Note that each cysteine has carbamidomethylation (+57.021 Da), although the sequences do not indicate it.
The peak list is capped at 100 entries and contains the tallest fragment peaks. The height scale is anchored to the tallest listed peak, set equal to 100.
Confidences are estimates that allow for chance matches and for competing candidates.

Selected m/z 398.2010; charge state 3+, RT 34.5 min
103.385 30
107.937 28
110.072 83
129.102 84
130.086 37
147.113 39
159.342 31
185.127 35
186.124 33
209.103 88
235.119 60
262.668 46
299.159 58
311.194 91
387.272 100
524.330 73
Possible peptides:
1) AHM(+15.99)TDPHIVR (prob. 90%)
Mods: oxidation on M3 | Formula: C50H81N17O15S | Mass error: -0.6 ppm | Bonds covered: 4 of 9 | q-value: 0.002 | Neutral mass: 1191.581 Da | Residues the ladder does not order: A1-H2, M3-D5, I8-R10
Peaks accounted for:
Imm-H	110.07
b2	209.10
PH internal	235.12
y4^2	262.67
y5^2	311.19
y3	387.27
y4	524.33

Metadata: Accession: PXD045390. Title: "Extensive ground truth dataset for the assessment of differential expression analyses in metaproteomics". Digest: trypsin. Mass spectrometer Orbitrap Exploris 480, fragmentation HCD.